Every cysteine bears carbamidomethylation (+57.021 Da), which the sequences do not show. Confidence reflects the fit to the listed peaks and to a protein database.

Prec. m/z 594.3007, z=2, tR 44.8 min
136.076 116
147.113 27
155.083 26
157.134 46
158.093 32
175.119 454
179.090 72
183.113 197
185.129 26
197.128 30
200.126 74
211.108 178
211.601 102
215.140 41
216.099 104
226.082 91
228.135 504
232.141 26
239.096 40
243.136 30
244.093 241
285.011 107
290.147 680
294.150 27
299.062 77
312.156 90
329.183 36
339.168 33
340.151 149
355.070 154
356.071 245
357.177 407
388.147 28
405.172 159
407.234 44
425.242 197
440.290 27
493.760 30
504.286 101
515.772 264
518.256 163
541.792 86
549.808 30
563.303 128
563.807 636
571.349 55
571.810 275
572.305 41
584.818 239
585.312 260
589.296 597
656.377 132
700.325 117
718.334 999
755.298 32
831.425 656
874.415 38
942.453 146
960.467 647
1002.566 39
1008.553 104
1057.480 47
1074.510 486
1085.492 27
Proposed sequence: INELEALDDR
Est. probability: 0.99
Formula: C49H82N14O20
Theoretical neutral mass: 1186.5830 Da
Error: +3.3 ppm
Explained intensity: 63%
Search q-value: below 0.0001
Protein match: Na/Pi-cotransporter family protein (BruAb1_1476, Q57C30)
Protein positions: 374-383
Neutral mass: 1186.587 Da
Residues whose order the peaks leave open: none
Fragment ions:
| m/z | ion |
|---|---|
| 157.13 | internal-AL-CO |
| 158.09 | y1-NH3 |
| 175.12 | y1 |
| 185.13 | internal-AL |
| 211.11 | b2-NH3 |
| 215.14 | internal-EL-CO |
| 216.10 | internal-NE-CO |
| 226.08 | internal-NE-H2O |
| 228.14 | b2 |
| 243.14 | internal-EL |
| 244.09 | internal-NE |
| 290.15 | y2 |
| 329.18 | a3 |
| 339.17 | b3-H2O |
| 340.15 | b3-NH3 |
| 357.18 | b3 |
| 388.15 | y3-NH3 |
| 405.17 | y3 |
| 518.26 | y4 |
| 589.30 | y5 |
| 700.33 | y6-H2O |
| 718.33 | y6 |
| 831.43 | y7 |
| 942.45 | y8-H2O |
| 960.47 | y8 |
| 1057.48 | y9-NH3 |
| 1074.51 | y9 |

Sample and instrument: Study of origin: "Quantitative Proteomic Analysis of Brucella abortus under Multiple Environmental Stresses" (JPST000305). Species sampled: Brucella abortus. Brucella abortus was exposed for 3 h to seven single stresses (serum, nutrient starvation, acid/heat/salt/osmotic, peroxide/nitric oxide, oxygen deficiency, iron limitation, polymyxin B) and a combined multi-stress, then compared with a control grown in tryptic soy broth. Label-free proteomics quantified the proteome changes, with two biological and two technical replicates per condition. The sample: strain: 104-M; material: cells. The peptides come from proteins digested with trypsin. The instrument was Q Exactive.